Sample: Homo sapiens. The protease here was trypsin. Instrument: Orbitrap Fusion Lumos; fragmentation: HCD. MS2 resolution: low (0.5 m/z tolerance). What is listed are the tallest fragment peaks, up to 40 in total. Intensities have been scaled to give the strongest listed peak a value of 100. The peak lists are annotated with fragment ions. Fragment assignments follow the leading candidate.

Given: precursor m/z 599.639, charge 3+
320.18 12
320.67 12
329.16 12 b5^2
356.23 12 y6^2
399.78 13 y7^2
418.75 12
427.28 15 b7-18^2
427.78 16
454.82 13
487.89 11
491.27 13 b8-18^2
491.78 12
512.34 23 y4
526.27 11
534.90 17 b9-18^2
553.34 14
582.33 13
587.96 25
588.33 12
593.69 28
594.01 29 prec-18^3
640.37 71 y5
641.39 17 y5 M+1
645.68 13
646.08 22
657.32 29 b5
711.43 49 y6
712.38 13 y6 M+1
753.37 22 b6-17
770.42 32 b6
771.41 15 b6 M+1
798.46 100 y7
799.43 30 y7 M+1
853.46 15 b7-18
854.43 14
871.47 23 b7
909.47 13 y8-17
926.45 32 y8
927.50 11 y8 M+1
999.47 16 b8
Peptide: QQREDITQSAQH(+15.99)ALR
Estimated confidence: favoured
Competing matches: n/a
Measured neutral mass: 1795.895 Da